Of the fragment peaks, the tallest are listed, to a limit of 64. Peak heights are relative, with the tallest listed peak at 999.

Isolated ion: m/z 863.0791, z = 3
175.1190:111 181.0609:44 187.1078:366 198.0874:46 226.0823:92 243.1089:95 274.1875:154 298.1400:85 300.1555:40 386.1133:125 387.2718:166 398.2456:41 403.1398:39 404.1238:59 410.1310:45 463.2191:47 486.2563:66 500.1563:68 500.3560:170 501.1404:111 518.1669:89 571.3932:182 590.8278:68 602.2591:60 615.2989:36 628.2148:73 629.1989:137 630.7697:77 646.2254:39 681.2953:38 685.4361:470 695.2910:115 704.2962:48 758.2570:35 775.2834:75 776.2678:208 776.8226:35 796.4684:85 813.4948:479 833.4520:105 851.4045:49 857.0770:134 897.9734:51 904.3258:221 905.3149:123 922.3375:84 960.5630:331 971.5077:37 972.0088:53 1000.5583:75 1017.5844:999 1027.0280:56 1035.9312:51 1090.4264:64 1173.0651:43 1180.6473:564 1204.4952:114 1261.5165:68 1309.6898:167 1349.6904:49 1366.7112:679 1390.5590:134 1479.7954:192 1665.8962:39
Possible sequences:
  QNC[+57.0215]DQFEK[+58.0055]LGEYGFQNALIVR | 75%
Measured neutral mass: 2586.215 Da
Explained peaks: y1 (175.1190) | b2-NH3 (226.0823) | b2 (243.1089) | y2 (274.1875) | int. LGE (300.1555) | b3-NH3 (386.1133) | y3 (387.2718) | b3 (403.1398) | int. C[+57.0215]DQ (404.1238) | int. FEK[+58.0055] (463.2191) | int. EK[+58.0055]LG (486.2563) | b4-H2O (500.1563) | y4 (500.3560) | b4-NH3 (501.1404) | b4 (518.1669) | y5 (571.3932) | y10(2+) (590.8278) | b9-H2O(2+) (602.2591) | b5-H2O (628.2148) | b5-NH3 (629.1989) | b10-H2O(2+) (630.7697) | b5 (646.2254) | y6 (685.4361) | b11-H2O(2+) (695.2910) | b11(2+) (704.2962) | b6-H2O (775.2834) | b6-NH3 (776.2678) | b12-H2O(2+) (776.8226) | y7-NH3 (796.4684) | y7 (813.4948) | y14(2+) (833.4520) | prec-H2O(3+) (857.0770) | y15(2+) (897.9734) | b7-H2O (904.3258) | b7-NH3 (905.3149) | b7 (922.3375) | y8 (960.5630) | y16(2+) (971.5077) | y16(2+) 13C (972.0088) | y9-NH3 (1000.5583) | y9 (1017.5844) | y17-NH3(2+) (1027.0280) | b17-NH3(2+) (1035.9312) | b8-H2O (1090.4264) | y19(2+) (1173.0651) | y10 (1180.6473) | b9-NH3 (1204.4952) | b10-NH3 (1261.5165) | y11 (1309.6898) | y12-NH3 (1349.6904) | y12 (1366.7112) | b11-NH3 (1390.5590) | y13 (1479.7954) | y14 (1665.8962)

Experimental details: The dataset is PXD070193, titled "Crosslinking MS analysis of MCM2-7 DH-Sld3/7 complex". The sample analysed here came from Saccharomyces cerevisiae. The sample: run type: fraction series; material: purified MCM2-7 double hexamer-Sld3/Sld7 protein complex; treatment: BS3 crosslinking; dose: 5 mM BS3; extract: tryptic peptides, size exclusion enriched crosslinked peptides; fraction: SEC fraction 8. Enzyme used for proteolysis: trypsin. The data come from Orbitrap Fusion Lumos.